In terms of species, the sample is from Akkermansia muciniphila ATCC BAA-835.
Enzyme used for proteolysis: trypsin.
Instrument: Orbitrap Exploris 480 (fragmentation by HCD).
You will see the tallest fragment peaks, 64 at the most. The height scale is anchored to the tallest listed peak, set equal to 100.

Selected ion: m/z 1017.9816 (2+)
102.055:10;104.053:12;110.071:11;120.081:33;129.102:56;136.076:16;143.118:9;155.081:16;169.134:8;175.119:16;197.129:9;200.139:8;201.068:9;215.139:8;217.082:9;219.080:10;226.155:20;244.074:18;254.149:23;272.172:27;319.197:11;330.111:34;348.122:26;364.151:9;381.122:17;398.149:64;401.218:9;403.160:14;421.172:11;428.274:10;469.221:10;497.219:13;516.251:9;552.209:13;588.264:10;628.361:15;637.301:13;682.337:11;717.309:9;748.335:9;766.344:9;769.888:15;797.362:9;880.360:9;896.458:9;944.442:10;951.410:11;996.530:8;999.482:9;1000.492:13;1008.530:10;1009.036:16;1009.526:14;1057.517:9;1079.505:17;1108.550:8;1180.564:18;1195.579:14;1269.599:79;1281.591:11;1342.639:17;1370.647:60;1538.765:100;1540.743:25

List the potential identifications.
MSEFGITPDLFDEYAKTA - 90%

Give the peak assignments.
102.055 immonium E, 104.053 immonium M, 120.081 immonium F, 136.076 immonium Y, 201.068 b(2)-H2O+, 219.080 b(2)+, 319.197 y(3)+, 330.111 b(3)-H2O+, 348.122 b(3)+, 364.151 int SEF, 421.172 int SEFG, 552.209 b(5)+, 588.264 int PDLFD, 682.337 y(6)+, 717.309 int PDLFDE, 748.335 b(7)-H2O+, 766.344 b(7)+, 797.362 y(7)+, 944.442 y(8)+, 1057.517 y(9)+, 1269.599 y(11)+, 1370.647 y(12)+, 1540.743 y(14)+

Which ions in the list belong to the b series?
b2, b3, b5 and b7.

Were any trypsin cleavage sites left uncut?
The sequence shows 1: after K16.

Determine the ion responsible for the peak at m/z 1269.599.
The ion y(11)+ gives the peak at m/z 1269.599; it corresponds to the last 11 residues (PDLFDEYAKTA), charge 1+.

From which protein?
Iron-containing alcohol dehydrogenase (Amuc_1911, B2UNK9), residues 340 to 357.